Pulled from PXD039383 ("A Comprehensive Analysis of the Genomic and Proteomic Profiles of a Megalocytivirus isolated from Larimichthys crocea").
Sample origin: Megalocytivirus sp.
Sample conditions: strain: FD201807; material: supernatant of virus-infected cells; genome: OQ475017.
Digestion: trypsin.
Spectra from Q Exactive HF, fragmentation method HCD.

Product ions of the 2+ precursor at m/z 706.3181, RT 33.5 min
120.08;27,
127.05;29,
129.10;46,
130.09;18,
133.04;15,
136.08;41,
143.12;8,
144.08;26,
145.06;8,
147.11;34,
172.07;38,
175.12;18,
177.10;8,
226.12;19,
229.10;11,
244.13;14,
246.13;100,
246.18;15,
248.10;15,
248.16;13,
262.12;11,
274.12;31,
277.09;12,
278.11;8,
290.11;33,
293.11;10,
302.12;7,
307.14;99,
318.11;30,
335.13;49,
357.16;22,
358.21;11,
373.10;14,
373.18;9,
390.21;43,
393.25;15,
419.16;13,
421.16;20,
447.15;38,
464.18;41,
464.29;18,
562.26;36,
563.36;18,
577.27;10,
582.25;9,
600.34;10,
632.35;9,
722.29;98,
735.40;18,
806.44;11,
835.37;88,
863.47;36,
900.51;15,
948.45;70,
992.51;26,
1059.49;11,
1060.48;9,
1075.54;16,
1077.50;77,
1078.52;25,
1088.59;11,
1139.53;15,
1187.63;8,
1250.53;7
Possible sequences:
1. (+57.02)-NYELLC(+57.02)GDNTR - moderate
Observed mass: 1410.622 Da
Peak annotations: {"246.13": "int(LC(+57.02)-CO)", "307.14": "a2", "722.29": "y6", "835.37": "y7", "1077.50": "y9", "948.45": "y8", "335.13": "b2", "390.21": "y3", "464.18": "b3", "136.08": "immonium Y", "172.07": "b1", "447.15": "b3-NH3", "562.26": "y5", "274.12": "int(LC(+57.02))", "318.11": "b2-NH3", "144.08": "a1", "175.12": "y1", "133.04": "immonium C(cam)", "1059.49": "y9-H2O", "577.27": "b4", "293.11": "int(YE)", "373.18": "y3-NH3", "1060.48": "y9-NH3"}